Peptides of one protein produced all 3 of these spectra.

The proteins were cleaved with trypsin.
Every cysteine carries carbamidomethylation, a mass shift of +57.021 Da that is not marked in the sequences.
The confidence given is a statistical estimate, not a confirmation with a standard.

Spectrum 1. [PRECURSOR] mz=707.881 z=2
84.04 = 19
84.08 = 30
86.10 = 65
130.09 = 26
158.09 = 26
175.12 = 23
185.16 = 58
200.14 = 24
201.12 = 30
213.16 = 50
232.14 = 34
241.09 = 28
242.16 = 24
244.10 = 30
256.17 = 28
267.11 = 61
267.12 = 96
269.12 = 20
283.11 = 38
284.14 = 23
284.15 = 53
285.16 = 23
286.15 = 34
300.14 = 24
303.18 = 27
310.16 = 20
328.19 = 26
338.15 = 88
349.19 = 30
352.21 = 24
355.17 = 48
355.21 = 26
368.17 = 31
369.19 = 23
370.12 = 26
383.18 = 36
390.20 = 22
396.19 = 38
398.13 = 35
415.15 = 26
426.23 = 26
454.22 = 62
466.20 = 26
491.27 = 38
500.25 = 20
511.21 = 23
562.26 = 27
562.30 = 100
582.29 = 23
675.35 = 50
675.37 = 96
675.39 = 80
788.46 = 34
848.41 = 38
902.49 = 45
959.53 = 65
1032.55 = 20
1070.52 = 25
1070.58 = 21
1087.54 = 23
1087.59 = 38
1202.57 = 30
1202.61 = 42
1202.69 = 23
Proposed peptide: VLDQGNIIATSAGR
Probability: 0.99
What each peak is:
  84.04 immonium Q-NH3
  158.09 y1-NH3
  175.12 y1
  185.16 a2
  213.16 b2
  232.14 y2
  286.15 y3-NH3
  303.18 y3
  328.19 b3
  390.20 y4
  562.30 y6
  675.37 y7
  788.46 y8
  902.49 y9
  959.53 y10
  1087.59 y11
  1202.61 y12

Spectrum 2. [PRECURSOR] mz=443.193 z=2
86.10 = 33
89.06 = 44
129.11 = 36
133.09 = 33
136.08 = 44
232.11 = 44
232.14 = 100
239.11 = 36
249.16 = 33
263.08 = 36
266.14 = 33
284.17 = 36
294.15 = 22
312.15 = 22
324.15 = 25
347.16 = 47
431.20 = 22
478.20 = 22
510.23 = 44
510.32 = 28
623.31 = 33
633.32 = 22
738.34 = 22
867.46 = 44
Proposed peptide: M(ox)DLYDGR
Probability: 0.99
What each peak is:
  129.11 immonium R
  232.14 y2
  312.15 b3-CH4SO
  510.23 y4
  623.31 y5
  738.34 y6

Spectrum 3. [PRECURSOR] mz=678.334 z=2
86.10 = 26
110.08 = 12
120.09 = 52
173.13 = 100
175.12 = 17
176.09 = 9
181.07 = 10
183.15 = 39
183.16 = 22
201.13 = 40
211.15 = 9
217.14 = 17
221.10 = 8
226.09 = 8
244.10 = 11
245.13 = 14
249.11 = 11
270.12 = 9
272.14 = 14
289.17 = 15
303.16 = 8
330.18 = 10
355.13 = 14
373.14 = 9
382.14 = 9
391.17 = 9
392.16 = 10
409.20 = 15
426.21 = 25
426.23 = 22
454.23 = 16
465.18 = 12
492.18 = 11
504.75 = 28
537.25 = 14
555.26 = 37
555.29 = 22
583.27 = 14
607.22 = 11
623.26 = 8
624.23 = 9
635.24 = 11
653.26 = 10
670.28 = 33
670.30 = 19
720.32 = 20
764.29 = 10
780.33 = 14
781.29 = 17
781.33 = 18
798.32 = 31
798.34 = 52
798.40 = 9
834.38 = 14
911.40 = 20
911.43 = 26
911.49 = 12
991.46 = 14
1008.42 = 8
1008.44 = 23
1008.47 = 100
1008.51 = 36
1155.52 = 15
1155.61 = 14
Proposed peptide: SIFPIQDEHNR
Probability: 0.99
What each peak is:
  175.12 y1
  330.18 b3-H2O
  373.14 int QDE
  391.17 y6-NH3²⁺
  409.20 y3-NH3
  426.21 y3
  454.23 int PIQD
  504.75 y8²⁺
  537.25 y4-H2O
  555.26 y4
  583.27 int PIQDE
  653.26 y5-NH3
  670.30 y5
  780.33 y6-H2O
  781.33 y6-NH3
  798.34 y6
  911.43 y7
  991.46 y8-NH3
  1008.47 y8

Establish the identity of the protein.
Bifunctional DNA-directed RNA polymerase subunit beta-beta' (rpoBC, O25806, Helicobacter pylori).